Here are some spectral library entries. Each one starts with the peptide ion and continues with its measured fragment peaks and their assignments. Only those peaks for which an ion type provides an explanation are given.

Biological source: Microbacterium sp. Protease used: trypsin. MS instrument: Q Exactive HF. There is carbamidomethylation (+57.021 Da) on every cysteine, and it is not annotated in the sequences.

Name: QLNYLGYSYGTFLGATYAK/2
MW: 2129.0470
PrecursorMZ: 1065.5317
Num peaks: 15
214.15 24 a(2)
225.12 14 b(2)-NH3
242.15 51 b(2)
338.18 19 b(3)-H2O
339.17 63 b(3)-NH3
356.19 25 b(3)
391.20 17 LNY internal
502.23 19 b(4)-NH3
610.32 28 y(6)
1028.54 43 y(10)
1191.58 19 y(11)
1278.65 46 y(12)
1441.72 20 y(13)
1498.71 100 y(14)
1611.79 16 y(15)
Reliability: high

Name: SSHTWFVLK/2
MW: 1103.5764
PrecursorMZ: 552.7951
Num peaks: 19
84.08 33 Imm-K-NH3
86.10 100 Imm-L/I
110.07 60 Imm-H
120.08 30 Imm-F
129.10 56 y(1)-H2O
130.09 29 y(1)-NH3
147.08 4 a(2)
147.11 49 y(1)
239.11 10 HT internal
260.20 21 y(2)
294.12 5 b(3)-H2O
312.13 5 b(3)
413.18 5 b(4)
435.20 5 TWF internal
692.42 5 y(5)
728.32 5 b(6)-H2O
746.32 10 b(6)
793.46 12 y(6)
827.38 5 b(7)-H2O
Reliability: high

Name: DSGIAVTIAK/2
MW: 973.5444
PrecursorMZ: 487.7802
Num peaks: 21
72.08 21 Imm-V
84.08 8 Imm-K-NH3
86.10 100 Imm-L/I
129.10 11 y(1)-H2O
130.09 3 y(1)-NH3
143.12 12 GI-CO internal
147.11 9 y(1)
157.13 89 IA-CO internal
171.11 3 GI internal
175.07 18 a(2)
185.06 9 b(2)-H2O
185.13 22 IA internal
203.07 8 b(2)
218.15 6 y(2)
242.08 14 b(3)-H2O
260.09 6 b(3)
272.16 3 AVT internal
432.28 7 y(4)
531.35 3 y(5)
602.39 22 y(6)
772.49 7 y(8)
Reliability: high

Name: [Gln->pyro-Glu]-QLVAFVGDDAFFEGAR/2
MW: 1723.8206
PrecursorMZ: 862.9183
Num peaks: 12
120.08 38 Imm-F
175.12 19 y(1)
296.20 8 a(3)
303.18 12 y(3)
324.19 100 b(3)
395.23 100 b(4)
542.30 21 b(5)
797.39 10 y(7)
912.41 11 y(8)
1084.47 92 y(10)
1183.53 41 y(11)
1330.60 9 y(12)
Reliability: high